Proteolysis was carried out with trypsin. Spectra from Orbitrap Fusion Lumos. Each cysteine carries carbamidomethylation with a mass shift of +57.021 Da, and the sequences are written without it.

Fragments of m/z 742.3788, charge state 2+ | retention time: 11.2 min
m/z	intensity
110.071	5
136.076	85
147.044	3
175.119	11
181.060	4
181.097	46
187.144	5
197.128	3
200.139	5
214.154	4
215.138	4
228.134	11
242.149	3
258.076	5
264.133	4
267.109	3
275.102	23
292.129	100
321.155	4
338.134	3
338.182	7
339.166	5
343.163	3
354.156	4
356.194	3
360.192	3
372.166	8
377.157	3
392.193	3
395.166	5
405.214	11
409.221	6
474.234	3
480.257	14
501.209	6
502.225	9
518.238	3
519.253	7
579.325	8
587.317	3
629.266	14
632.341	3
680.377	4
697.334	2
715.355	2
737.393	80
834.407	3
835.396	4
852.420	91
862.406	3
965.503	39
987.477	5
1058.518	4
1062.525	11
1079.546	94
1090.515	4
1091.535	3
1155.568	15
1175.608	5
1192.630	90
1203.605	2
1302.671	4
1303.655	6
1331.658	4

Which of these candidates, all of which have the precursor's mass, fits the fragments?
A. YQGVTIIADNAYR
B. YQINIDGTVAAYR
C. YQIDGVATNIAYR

B fits best.

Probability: 0.99
Assignments:
136.076 Y immonium
175.119 y_1
200.139 int(IN-CO)
214.154 int(QI-CO)
228.134 int(IN)
242.149 int(QI)
264.133 a_2
275.102 b_2-NH3
292.129 b_2
321.155 y_2-NH3
338.182 y_2
343.163 int(NID)
356.194 int(QIN)
360.192 y_7-H2O^2
392.193 y_3-NH3
405.214 b_3
409.221 y_3
480.257 y_4
502.225 b_4-NH3
519.253 b_4
579.325 y_5
632.341 b_5
680.377 y_6
737.393 y_7
834.407 y_8-H2O
835.396 y_8-NH3
852.420 y_8
965.503 y_9
987.477 b_9-NH3
1058.518 b_10-NH3
1062.525 y_10-NH3
1079.546 y_10
1175.608 y_11-NH3
1192.630 y_11
1302.671 y_12-H2O
1303.655 y_12-NH3